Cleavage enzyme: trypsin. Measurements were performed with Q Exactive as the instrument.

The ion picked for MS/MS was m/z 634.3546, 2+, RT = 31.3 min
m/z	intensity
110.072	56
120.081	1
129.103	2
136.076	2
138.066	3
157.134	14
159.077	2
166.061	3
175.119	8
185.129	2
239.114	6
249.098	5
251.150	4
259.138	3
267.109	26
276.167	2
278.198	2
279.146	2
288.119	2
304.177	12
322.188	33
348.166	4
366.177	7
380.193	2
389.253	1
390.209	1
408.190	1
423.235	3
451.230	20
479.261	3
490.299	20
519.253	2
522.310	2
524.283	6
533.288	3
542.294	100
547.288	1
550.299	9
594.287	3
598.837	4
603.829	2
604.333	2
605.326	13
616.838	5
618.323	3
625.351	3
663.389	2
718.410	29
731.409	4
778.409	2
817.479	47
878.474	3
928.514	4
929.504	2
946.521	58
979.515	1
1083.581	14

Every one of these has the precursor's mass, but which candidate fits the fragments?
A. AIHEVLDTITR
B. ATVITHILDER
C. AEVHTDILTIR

(A)
Matching b and y ions: 17 for A, 3 for B and 4 for C.

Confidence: high
Fragment annotation: 175.119 (y1); 276.167 (y2); 389.253 (y3); 490.299 (y4); 605.326 (y5); 718.410 (y6); 817.479 (y7); 946.521 (y8); 1083.581 (y9); 542.294 (y9++); 598.837 (y10++); 185.129 (b2); 322.188 (b3); 451.230 (b4); 550.299 (b5); 663.389 (b6); 778.409 (b7); 259.138 (y2-NH3); 928.514 (y8-H2O); 929.504 (y8-NH3); 533.288 (y9-H2O++); 304.177 (b3-H2O); 157.134 (a2); 423.235 (a4); 522.310 (a5); 625.351 (parent-H2O++); 239.114 (int HE-CO); 249.098 (int HE-H2O); 251.150 (int IH); 267.109 (int HE); 348.166 (int HEV-H2O); 366.177 (int HEV); 380.193 (int IHE); 479.261 (int IHEV); 110.072 (imm. H)